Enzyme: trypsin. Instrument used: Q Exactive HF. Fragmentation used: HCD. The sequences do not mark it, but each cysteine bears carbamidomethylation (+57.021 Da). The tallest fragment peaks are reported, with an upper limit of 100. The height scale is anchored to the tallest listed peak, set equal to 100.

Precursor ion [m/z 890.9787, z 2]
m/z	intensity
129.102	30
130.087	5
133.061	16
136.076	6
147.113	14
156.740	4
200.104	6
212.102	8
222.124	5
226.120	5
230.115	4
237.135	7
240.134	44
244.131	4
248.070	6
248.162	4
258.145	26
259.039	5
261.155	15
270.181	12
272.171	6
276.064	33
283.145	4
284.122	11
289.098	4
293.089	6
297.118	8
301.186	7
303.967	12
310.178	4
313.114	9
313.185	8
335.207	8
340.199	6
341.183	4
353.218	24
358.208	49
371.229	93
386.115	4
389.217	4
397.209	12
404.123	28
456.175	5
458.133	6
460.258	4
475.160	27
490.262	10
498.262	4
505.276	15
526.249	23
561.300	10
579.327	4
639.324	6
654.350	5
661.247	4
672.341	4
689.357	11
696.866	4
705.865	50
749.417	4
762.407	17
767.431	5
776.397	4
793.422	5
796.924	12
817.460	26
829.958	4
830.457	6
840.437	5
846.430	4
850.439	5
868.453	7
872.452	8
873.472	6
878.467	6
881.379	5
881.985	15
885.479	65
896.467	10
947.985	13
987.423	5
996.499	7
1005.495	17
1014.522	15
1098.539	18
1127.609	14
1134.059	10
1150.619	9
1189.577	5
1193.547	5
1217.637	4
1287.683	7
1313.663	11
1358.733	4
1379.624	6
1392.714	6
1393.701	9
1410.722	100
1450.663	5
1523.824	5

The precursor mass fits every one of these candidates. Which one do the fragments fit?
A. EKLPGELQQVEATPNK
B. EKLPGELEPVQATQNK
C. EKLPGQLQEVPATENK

B. Looking at matched b and y ions, we get 14 for A, 19 for B and 9 for C.

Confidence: very strong
Marked peaks:
147.11 y1
261.16 y2
389.22 y3
490.26 y4
561.30 y5
689.36 y6
885.48 y8
1014.52 y9
1127.61 y10
1313.66 y12
1410.72 y13
705.87 y13++
762.41 y14++
258.15 b2
371.23 b3
654.35 b6
767.43 b7
896.47 b8
696.87 b13++
129.10 y1-H2O
130.09 y1-NH3
244.13 y2-NH3
868.45 y8-NH3
1393.70 y13-NH3
240.13 b2-H2O
353.22 b3-H2O
749.42 b7-H2O
878.47 b8-H2O
200.10 internal QA
212.10 internal TQ-H2O
230.12 internal TQ
284.12 internal PGE
397.21 internal LPGE
526.25 internal PGELE